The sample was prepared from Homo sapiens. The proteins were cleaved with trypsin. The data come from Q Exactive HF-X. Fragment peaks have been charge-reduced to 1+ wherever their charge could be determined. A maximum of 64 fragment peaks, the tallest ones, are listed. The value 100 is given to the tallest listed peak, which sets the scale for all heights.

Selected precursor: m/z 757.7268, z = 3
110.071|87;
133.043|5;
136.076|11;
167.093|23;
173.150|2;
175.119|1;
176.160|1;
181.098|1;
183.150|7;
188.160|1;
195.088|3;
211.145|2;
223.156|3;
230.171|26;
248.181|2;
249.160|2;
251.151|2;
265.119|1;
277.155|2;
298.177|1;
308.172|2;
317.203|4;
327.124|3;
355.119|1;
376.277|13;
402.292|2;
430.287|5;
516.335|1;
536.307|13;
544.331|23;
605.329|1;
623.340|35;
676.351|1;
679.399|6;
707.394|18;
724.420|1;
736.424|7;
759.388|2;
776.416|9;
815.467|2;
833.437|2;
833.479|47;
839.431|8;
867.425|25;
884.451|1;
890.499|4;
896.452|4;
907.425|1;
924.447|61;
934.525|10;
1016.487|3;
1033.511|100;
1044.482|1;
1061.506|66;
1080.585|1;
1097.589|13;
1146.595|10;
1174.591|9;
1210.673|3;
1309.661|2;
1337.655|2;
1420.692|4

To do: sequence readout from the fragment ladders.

In neutral form, the 3+ precursor at m/z 757.7268 has a mass of 2270.159 Da.

Here is the y series, read from the C-terminus and starting from water plus a proton (19.018):
y1 376.277: +357.259 = K(+229.16)
y2 536.307: +160.030 = C(+57.02)
y3 623.340: +87.033 = S
y4 736.424: +113.084 = L/I
y5 833.479: +97.055 = P
y6 934.525: +101.046 = T
y7 1097.589: +163.064 = Y
y8 1210.673: +113.084 = L/I
Delta mass, final y ion to intact peptide (MH+): 1060.49 = an unread stretch

Beginning at a proton (1.007), read the b ions from the N-terminus:
b1 317.203: +316.196 = S with the terminal +229.16
b2 430.287: +113.084 = L/I
b3 544.331: +114.044 = N
b4 707.394: +163.063 = Y
b5 867.425: +160.031 = C(+57.02)
b6 924.447: +57.022 = G
b7 1061.506: +137.059 = H
b8 1174.591: +113.085 = L/I
b9 1337.655: +163.064 = Y

(+229.16)-SLNYC(+57.02)GHIYTPISC(+57.02)K(+229.16) matches; calculated mass 2270.159 Da. The mass differences alone cannot distinguish L from I.

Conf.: 99%
Fragment assignments:
1033.511: a7
110.071: imm(H)
1061.506: b7
924.447: b6
833.479: y5
623.340: y3
230.171: cleaved tag
867.425: b5
544.331: b3
167.093: GH-28 internal
707.394: b4
376.277: y1
1097.589: y7
536.307: y2
136.076: imm(Y)
934.525: y6
1146.595: a8
1174.591: b8
839.431: a5
183.150: PI-28 internal
736.424: y4
679.399: a4
430.287: b2
133.043: imm(C(cam))
317.203: b1
1420.692: b10-18
896.452: a6
195.088: GH internal
223.156: HI-28 internal
1210.673: y8
211.145: PI internal
251.151: HI internal
1337.655: b9
815.467: y5-18
277.155: IY internal
402.292: a2
308.172: GHI internal
249.160: IY-28 internal
1309.661: a9
907.425: b6-17
298.177: PIS internal
516.335: a3
355.119: C(+57.02)GH internal
265.119: YT internal
605.329: y3-18
1044.482: b7-17